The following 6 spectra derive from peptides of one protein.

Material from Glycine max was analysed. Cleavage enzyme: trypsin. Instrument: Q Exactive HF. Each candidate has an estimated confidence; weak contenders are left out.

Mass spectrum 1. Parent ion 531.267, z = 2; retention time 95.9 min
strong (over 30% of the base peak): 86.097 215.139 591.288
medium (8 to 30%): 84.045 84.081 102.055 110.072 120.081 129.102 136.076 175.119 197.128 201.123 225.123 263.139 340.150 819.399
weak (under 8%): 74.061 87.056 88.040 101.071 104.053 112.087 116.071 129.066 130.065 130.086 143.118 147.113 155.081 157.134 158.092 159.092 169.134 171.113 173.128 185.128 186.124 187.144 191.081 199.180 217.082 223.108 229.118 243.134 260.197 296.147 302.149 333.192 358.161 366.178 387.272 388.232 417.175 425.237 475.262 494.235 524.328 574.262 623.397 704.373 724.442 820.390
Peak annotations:
84.045	Imm-E-H2O
86.097	Imm-L/I
88.040	Imm-D
102.055	a_1
112.087	Imm-R-NH3
120.081	Imm-F
155.081	internal PG
158.092	y_1-NH3
175.119	y_1
201.123	internal ID-CO
215.139	a_2
225.123	b_2-H2O
229.118	internal ID
243.134	b_2
296.147	y_5++
302.149	internal PGF
340.150	b_3-H2O
358.161	b_3
417.175	internal PGFD
494.235	y_4
574.262	y_5-NH3
591.288	y_5
704.373	y_6
819.399	y_7
Candidate peptides:
#1 EIDIPGFDR (almost certain, 99%)

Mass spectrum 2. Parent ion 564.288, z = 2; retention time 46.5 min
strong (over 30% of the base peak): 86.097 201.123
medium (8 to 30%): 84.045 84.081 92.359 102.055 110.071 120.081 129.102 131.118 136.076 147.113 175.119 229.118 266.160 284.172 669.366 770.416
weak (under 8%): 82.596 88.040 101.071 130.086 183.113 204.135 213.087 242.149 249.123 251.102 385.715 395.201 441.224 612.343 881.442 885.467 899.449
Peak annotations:
84.045	Imm-E-H2O
84.081	Imm-K-NH3
86.097	Imm-L/I
88.040	a_1
101.071	Imm-Q
102.055	Imm-E
110.071	Imm-H
129.102	y_1-H2O
130.086	y_1-NH3
147.113	y_1
201.123	a_2
229.118	b_2
242.149	internal LQ
266.160	y_2-H2O
284.172	y_2
385.715	y_7++
395.201	y_3-NH3
441.224	y_8-H2O++
612.343	y_5
669.366	y_6
770.416	y_7
881.442	y_8-H2O
899.449	y_8
Candidate peptides:
#1 DLETGSLQHK (almost certain, 99%)

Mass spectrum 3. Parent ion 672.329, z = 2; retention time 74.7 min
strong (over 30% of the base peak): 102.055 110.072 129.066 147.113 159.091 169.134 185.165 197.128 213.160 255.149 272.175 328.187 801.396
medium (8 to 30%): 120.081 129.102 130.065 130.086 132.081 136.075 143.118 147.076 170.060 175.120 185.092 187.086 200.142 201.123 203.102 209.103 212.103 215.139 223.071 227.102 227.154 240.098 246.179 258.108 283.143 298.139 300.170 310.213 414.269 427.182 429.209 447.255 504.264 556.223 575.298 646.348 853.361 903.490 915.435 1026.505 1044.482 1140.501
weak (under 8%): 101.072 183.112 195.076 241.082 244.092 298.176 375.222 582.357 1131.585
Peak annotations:
102.055	Imm-E
129.102	y_1-H2O
130.086	y_1-NH3
147.113	y_1
159.091	Imm-W
246.179	y_2
272.175	a_2
298.139	internal PEA
300.170	b_2
375.222	y_3
427.182	internal PEAE
429.209	b_3
504.264	y_4
556.223	internal PEAEE
575.298	y_5
801.396	y_7
915.435	y_8
1044.482	y_9
Candidate peptides:
#1 WLENPEAEEVK (almost certain, 99%)

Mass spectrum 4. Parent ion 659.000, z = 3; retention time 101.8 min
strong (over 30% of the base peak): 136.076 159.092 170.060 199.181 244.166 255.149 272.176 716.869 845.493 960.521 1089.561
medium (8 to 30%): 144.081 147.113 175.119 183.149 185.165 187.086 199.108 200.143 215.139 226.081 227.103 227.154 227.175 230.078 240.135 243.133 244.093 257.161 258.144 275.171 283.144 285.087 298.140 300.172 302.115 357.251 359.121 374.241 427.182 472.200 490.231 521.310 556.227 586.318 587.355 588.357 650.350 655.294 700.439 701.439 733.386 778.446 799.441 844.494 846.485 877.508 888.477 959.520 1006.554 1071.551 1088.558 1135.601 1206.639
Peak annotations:
147.113	y_1
159.092	Imm-W
257.161	y_2-H2O
258.144	y_2-NH3
272.176	a_2
275.171	y_2
298.140	internal PEA
300.172	b_2
374.241	y_3
427.182	internal PEAE
521.310	y_4
556.227	internal PEAEE
650.350	y_5
655.294	internal PEAEEV
716.869	y_12++
778.446	y_6
877.508	y_7
1006.554	y_8
1135.601	y_9
1206.639	y_10
Candidate peptides:
#1 WLENPEAEEVKEFVQK (almost certain, 99%)
Likely also present: LIEDGSLAELVR, 2+, precursor 657.87. Ions: y_1 175.119, b_2 227.175, y_5 587.355, y_6 700.439, y_8 844.494, y_9 959.520, y_10 1088.558

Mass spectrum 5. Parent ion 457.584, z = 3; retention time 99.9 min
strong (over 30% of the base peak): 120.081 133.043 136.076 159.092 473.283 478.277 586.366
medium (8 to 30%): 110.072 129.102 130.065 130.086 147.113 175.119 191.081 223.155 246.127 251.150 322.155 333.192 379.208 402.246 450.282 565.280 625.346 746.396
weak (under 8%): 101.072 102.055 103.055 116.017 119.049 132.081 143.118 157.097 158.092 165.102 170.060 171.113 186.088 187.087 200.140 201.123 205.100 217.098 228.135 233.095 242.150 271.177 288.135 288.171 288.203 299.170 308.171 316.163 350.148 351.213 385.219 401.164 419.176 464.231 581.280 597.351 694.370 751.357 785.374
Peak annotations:
110.072	Imm-H
120.081	Imm-F
133.043	Imm-C(cam)
143.118	internal LG-CO
158.092	y_1-NH3
171.113	internal LG
175.119	y_1
186.088	internal AN
200.140	internal NI-CO
223.155	a_2
228.135	internal NI
242.150	internal LGA
251.150	b_2
271.177	y_2-NH3
288.203	y_2
299.170	internal IAN
308.171	b_3
351.213	a_4
379.208	b_4
385.219	y_3-NH3
402.246	y_3
450.282	a_5
473.283	y_4
478.277	b_5
586.366	y_5
597.351	a_6
625.346	b_6
746.396	y_6
785.374	b_7
Candidate peptides:
#1 HLGAVFC(cam)IANIR (almost certain, 99%)

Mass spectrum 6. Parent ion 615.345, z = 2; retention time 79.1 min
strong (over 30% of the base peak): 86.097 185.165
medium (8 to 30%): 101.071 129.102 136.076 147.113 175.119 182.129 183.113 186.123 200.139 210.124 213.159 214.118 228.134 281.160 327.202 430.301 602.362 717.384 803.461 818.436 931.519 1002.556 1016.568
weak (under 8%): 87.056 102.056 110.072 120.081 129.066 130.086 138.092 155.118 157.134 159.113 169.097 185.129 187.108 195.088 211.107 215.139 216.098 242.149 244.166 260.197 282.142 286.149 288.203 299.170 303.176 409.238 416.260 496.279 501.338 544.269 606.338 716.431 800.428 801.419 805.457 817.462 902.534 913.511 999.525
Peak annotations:
86.097	Imm-L/I
101.071	a_1
157.134	internal AL-CO
159.113	internal SV-CO
169.097	internal SV-H2O
175.119	y_1
185.129	internal AL
185.165	internal VL-CO
187.108	internal SV
200.139	a_2
210.124	b_2-H2O
211.107	b_2-NH3
213.159	internal VL
215.139	internal LT
228.134	b_2
242.149	internal LQ
281.160	b_3-H2O
282.142	b_3-NH3
286.149	y_2-NH3
299.170	b_3
303.176	y_2
416.260	y_3
496.279	b_5-NH3
602.362	y_5
606.338	precursor-H2O++
717.384	y_6
800.428	y_7-H2O
818.436	y_7
913.511	y_8-H2O
931.519	y_8
1002.556	y_9
Candidate peptides:
#1 QVALTDSVLQR (almost certain, 99%)

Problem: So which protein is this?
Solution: Prolyl endopeptidase (LOC100812955, A0A0R0GGG0).

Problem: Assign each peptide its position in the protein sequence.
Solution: WLENPEAEEVK (67-77), WLENPEAEEVKEFVQK (67-82), QVALTDSVLQR (83-93), DLETGSLQHK (410-419), EIDIPGFDR (469-477), HLGAVFCIANIR (539-550).

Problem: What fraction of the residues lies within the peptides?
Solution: The coverage comes to 58 of 762 residues, or 8%.